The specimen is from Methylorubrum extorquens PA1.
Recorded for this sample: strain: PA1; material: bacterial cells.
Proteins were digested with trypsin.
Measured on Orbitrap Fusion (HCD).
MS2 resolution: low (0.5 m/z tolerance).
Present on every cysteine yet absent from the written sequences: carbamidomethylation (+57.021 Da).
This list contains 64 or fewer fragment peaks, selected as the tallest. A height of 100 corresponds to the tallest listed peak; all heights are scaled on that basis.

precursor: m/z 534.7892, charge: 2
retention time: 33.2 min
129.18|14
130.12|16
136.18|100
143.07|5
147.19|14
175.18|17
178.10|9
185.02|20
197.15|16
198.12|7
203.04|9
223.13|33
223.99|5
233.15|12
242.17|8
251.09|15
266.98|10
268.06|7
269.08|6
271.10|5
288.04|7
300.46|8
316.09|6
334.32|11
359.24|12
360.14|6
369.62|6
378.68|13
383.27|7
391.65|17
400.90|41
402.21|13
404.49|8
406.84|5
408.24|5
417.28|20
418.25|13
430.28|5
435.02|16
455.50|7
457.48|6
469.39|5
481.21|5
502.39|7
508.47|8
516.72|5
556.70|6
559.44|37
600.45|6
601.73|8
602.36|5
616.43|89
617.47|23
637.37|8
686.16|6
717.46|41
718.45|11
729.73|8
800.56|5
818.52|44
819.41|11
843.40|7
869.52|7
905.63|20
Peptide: YSTTGGTILR
Confidence: near certain, 99%
PTMs: none | Error: +2.5 ppm | Explained intensity: 47% | Species: Methylorubrum extorquens | Stretches of unproven order: T7-L9
Ion assignments: y1 (175.18); y4 (502.39); y5 (559.44); y6 (616.43); y7 (717.46); y7^2+ (359.24); y8 (818.52); y9 (905.63); b2 (251.09); y3-H2O (383.27); y8-H2O (800.56); y8-H2O^2+ (400.90); b2-H2O (233.15); b3-H2O (334.32); a2 (223.13); y6 isotope (617.47); y7 isotope (718.45); y8 isotope (819.41)